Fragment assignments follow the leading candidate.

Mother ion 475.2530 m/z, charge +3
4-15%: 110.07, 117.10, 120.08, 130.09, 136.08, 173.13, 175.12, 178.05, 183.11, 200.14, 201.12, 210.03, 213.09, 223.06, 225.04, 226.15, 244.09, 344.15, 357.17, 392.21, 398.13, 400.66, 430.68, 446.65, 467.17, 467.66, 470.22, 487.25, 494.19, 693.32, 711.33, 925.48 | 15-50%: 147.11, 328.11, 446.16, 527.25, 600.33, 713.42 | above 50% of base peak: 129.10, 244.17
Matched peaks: 147.11 = y1 +K; 244.17 = y2 +P; 487.25 = y4 +QD; 600.33 = y5 +L; 713.42 = y6 +L; 200.14 = b2 +AK; 527.25 = b5 +PDD; 711.33 = b7 +PS; 129.10 = y1-H2O; 130.09 = y1-NH3; 226.15 = y2-H2O; 470.22 = y4-NH3; 392.21 = y7-NH3 2+; 183.11 = b2-NH3; 693.32 = b7-H2O; 328.11 = int. PDD; 357.17 = int. LQD
Proposed peptide: AKPDDPSLLQDPK
Probability: 0.99
Calculated monoisotopic mass: 1422.7355 Da | Explained intensity: 63%

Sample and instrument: The sample was prepared from Rattus norvegicus. Sample details: material: bone marrow mesenchymal stem cells (lysate); pull-down: anti-IPO7 antibody; extract: immunoprecipitate. The peptides result from digestion with trypsin. Instrument for these spectra: Q Exactive. Fragment peaks have been charge-reduced to 1+ wherever their charge could be determined.